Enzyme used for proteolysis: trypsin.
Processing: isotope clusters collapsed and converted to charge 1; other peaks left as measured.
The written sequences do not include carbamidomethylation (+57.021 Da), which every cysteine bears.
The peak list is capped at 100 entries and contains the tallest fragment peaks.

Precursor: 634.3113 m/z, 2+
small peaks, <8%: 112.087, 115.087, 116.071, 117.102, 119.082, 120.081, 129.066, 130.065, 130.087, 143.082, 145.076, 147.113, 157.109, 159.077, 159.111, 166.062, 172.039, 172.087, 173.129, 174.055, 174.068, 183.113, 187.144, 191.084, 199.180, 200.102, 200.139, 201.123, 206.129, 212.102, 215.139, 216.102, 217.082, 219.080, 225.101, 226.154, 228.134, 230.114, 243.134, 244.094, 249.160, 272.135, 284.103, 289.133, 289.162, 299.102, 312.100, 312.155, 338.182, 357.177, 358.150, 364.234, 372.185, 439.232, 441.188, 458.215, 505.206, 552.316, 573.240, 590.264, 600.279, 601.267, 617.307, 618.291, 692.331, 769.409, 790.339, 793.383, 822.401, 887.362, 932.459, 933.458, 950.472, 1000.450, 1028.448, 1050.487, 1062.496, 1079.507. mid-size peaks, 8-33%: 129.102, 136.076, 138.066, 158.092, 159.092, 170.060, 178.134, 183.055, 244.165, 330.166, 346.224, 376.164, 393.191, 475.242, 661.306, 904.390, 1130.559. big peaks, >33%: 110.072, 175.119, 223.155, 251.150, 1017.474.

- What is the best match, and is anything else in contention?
  HILNEADWNR 99%

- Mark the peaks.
  110.072 imm. H; 112.087 imm. R-NH3; 157.109 y1-H2O; 158.092 y1-NH3; 159.092 imm. W; 175.119 y1; 200.139 int(LN-CO); 223.155 a2; 228.134 int(LN); 244.094 int(NE); 251.150 b2; 272.135 y2-NH3; 289.162 y2; 346.224 b3-H2O; 357.177 int(LNE); 364.234 b3; 458.215 y3-NH3; 475.242 y3; 573.240 y4-NH3; 590.264 y4; 661.306 y5; 793.383 b7; 887.362 y7-NH3; 904.390 y7; 1000.450 y8-NH3; 1017.474 y8; 1130.559 y9

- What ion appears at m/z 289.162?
  The ion at m/z 289.162 is y2, corresponding to the last 2 residues (NR), charge 1+.

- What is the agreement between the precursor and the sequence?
  The theoretical m/z is 634.3125, which gives an error of -2.0 ppm.

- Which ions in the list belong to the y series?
  y1, y2, y3, y4, y5, y7, y8 and y9.

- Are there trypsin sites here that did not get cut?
  Zero missed sites.